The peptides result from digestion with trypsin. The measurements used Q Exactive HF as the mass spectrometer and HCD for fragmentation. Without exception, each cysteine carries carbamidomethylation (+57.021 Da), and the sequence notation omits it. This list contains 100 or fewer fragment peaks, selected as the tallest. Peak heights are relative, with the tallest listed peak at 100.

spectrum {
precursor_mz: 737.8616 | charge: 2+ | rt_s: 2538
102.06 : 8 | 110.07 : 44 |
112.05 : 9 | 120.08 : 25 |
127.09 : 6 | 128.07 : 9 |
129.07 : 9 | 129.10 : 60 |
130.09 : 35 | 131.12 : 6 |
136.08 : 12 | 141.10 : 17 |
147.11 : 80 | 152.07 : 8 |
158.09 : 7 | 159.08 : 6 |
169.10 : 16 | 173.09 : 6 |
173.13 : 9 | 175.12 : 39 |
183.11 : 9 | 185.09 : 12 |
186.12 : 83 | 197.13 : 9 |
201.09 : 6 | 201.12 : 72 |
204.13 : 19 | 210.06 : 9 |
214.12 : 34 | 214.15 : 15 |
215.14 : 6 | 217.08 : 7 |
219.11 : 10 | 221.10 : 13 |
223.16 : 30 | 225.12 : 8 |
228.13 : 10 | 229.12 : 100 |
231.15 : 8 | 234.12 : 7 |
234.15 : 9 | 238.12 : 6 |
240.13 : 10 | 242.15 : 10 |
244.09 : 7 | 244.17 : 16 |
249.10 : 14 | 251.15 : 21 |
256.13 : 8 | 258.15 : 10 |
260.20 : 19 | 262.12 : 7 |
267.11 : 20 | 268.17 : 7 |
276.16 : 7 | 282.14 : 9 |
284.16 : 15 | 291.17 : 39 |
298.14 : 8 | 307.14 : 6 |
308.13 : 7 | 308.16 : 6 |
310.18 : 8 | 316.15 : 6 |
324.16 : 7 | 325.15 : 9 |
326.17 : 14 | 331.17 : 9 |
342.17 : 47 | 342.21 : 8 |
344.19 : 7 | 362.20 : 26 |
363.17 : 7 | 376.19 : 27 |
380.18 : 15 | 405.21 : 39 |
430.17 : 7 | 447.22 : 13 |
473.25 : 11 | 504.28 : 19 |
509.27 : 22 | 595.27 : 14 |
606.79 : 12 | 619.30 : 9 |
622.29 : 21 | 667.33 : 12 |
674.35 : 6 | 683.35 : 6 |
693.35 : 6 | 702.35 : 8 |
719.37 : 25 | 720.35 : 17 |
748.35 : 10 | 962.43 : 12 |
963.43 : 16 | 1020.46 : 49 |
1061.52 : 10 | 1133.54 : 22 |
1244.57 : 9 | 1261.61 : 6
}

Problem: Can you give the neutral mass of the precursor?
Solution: M = (m/z − 1.00728) × 2 = 1473.709 Da.

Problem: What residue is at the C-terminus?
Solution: Residue: lysine (K).

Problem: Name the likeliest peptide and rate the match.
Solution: NVQIGSQEDVGNSK (0.99)

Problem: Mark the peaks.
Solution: a2 186.12, y1 147.11, y1-H2O 129.10, y10 1020.46, b3 342.17, y4 405.21, y1-NH3 130.09, b2 214.12, y11 1133.54, y12-H2O 2+ 622.29, y5 504.28, y9 963.43, y7 748.35, int IGS 258.15, int IGS-H2O 240.13, y6 619.30, y2 234.15, y12-NH3 1244.57, y3-NH3 331.17, b3-NH3 325.15, imm E 102.06, y12 1261.61

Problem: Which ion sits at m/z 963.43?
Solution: The ion y9 gives the peak at m/z 963.43; it corresponds to the last 9 residues (SQEDVGNSK), charge 1+.

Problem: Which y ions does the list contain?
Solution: y1, y2, y4, y5, y6, y7, y9, y10, y11 and y12.